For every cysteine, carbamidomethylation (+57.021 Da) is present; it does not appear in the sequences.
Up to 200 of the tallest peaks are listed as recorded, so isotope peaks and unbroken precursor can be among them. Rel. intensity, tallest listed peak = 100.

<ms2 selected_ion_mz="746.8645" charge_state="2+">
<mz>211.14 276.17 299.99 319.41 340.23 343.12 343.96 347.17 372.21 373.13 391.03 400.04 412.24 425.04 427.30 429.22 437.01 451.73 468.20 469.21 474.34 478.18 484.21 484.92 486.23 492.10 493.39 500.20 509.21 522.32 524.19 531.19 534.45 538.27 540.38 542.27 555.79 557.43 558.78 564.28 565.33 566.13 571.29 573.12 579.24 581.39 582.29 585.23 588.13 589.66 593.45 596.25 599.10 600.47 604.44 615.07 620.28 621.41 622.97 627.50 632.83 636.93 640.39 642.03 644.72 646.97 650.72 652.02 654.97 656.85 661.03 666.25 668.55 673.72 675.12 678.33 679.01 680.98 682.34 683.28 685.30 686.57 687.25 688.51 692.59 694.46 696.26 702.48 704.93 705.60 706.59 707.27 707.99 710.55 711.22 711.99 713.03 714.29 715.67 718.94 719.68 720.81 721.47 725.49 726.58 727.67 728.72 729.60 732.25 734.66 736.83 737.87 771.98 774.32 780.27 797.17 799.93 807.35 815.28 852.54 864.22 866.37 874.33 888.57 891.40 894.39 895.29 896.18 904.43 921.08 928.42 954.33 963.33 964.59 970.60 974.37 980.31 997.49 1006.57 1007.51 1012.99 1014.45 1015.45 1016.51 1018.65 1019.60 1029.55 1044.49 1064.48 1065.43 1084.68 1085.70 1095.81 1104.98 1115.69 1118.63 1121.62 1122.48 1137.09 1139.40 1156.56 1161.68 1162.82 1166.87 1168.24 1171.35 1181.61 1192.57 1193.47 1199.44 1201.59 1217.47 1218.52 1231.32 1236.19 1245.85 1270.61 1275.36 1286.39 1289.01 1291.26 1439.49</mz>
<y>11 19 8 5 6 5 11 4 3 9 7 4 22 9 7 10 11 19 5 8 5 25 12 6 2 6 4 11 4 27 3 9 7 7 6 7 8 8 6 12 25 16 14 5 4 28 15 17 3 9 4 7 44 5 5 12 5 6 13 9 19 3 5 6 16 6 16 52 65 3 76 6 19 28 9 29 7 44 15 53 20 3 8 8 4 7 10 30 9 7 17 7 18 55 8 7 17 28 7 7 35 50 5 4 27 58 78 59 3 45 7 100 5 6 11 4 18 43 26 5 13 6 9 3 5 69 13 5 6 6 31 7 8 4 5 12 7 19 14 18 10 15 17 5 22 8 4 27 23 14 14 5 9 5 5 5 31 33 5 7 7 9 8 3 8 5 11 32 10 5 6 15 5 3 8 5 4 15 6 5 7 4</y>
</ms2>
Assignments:
ion	m/z
y2	276.17
b4	372.21
y3-H2O	373.13
b5-NH3	412.24
b5	429.22
b6-H2O	468.20
b6-NH3	469.21
y4	478.18
b6	486.23
y5	565.33
a7	571.29
y13++	661.03
y6	678.33
parent-H2O++	737.87
y7	807.35
b9	815.28
y8	894.39
y8 M+1	895.29
b10	928.42
b11-H2O	997.49
y9	1007.51
b11	1015.45
b11 M+1	1016.51
y10	1064.48
y10 M+1	1065.43
y11	1121.62
y12	1192.57
y12 M+1	1193.47
b13-H2O	1199.44
b13	1217.47
b13 M+1	1218.52
Putative peptide: TAQAGGISELSSDTR - very high
Theoretical neutral mass: 1491.7165 Da | Bonds covered: 11 of 14 | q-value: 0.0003 | From protein: Clp R domain-containing protein (KP509_30G013400, A0A8T2QZU7) | Order not shown by the fragments: T1-A2, S12-D13, T14-R15

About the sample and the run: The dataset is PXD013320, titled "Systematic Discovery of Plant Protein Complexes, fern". Organism of origin: Ceratopteris richardii. The sample: run type: fraction series; material: frond extract; extract: native extract, size exclusion chromatography. The proteins had been digested by trypsin. Which instrument? Orbitrap Fusion. Fragments were measured at unit resolution, so match them within 0.5 m/z.